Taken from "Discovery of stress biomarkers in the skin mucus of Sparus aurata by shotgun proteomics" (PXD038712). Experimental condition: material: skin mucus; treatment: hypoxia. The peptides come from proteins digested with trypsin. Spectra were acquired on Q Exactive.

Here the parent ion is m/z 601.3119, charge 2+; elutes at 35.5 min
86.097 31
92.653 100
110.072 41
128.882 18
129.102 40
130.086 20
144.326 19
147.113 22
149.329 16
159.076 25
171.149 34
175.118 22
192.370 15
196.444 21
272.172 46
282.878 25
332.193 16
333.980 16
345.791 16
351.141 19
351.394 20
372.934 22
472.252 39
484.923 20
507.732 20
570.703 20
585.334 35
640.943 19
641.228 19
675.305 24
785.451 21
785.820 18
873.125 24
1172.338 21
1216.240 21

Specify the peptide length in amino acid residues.
12 residues in total.

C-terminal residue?
R, that is, arginine.

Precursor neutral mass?
By the relation M = (m/z − 1.00728) × 2, M is 1200.609 Da.

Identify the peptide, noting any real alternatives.
GTGNSSLLAEPR
Confidence in the match: almost certain, 99%

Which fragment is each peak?
- 86.097: immonium L/I
- 159.076: b2
- 175.118: y1
- 272.172: y2
- 472.252: y4
- 585.334: y5
- 785.451: y7